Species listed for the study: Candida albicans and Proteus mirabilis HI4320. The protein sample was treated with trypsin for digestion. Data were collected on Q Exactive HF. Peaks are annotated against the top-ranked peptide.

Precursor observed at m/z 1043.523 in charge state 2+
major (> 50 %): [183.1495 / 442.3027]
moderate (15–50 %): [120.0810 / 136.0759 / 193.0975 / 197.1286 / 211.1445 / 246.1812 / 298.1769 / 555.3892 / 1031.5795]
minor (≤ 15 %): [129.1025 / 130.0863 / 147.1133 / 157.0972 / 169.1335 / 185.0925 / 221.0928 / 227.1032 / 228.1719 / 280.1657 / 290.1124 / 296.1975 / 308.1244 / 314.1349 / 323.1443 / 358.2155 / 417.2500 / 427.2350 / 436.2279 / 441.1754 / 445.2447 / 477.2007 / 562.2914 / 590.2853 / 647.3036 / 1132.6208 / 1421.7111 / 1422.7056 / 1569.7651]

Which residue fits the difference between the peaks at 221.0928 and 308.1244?
gap=87.0316; residue=serine (S); residue mass=87.0320

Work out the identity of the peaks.
147.1133: y1 +K
246.1812: y2 +V
442.3027: y4 +PV
555.3892: y5 +L
1031.5795: y9
1132.6208: y10 +T
1421.7111: y13 +SSD
221.0928: b2 +GY
308.1244: b3 +S
129.1025: y1-18
130.0863: y1-17
228.1719: y2-18
290.1124: b3-18
193.0975: a2
157.0972: int SP-28
169.1335: int PV-28
183.1495: int PL-28
185.0925: int SP
197.1286: int PV
211.1445: int PL
227.1032: int PE
280.1657: int SPL-18
296.1975: int PVV
298.1769: int SPL
314.1349: int DTP
358.2155: int PLF
445.2447: int SPLF
477.2007: int PESY
590.2853: int PESYL
647.3036: int PLFSSD
120.0810: immonium F
136.0759: immonium Y
1422.7056: y13 M+1

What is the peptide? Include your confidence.
GYSPLFSSDTPESYLPVVK
Probability: 99%